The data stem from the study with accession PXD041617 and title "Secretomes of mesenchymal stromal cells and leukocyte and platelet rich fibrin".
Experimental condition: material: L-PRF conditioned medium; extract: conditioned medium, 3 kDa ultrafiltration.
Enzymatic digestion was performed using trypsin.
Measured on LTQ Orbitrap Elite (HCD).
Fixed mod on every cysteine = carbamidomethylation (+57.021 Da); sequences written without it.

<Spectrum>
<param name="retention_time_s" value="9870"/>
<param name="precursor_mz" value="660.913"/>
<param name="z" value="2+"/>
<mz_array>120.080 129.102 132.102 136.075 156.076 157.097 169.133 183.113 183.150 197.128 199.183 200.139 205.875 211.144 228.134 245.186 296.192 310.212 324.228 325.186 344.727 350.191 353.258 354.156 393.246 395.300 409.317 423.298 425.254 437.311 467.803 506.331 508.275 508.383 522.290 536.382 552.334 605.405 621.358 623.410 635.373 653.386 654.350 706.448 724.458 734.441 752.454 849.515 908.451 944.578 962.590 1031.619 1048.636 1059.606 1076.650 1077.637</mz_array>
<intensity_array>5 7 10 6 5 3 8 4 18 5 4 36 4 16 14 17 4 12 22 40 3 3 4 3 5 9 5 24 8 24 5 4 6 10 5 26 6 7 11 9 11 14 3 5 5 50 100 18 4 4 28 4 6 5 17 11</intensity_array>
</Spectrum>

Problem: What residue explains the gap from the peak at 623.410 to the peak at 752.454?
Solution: The gap comes to 129.044. The residue that fits is glutamate (E), residue mass 129.043.

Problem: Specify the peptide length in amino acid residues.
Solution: It contains 12 residues.

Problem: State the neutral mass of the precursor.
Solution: The calculation (m/z − 1.00728) × 2 returns 1319.811 Da.

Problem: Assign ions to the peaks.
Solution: 132.102 y1, 169.133 a2, 183.150 int PL-CO, 197.128 b2, 200.139 int IN-CO, 211.144 int PL, 228.134 int IN, 245.186 y2, 310.212 b3, 324.228 int PLL, 325.186 int PIN, 395.300 a4, 423.298 b4, 437.311 int PLLL, 508.383 a5, 536.382 b5, 552.334 y5-NH3, 605.405 b6-H2O, 623.410 b6, 653.386 int PLLLSE, 724.458 a7, 734.441 b7-H2O, 752.454 b7, 849.515 b8, 944.578 b9-H2O, 962.590 b9, 1048.636 a10, 1059.606 b10-NH3, 1076.650 b10

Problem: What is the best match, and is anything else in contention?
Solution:
#1 VPLLLSEPINII 0.98

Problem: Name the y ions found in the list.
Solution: y1 and y2.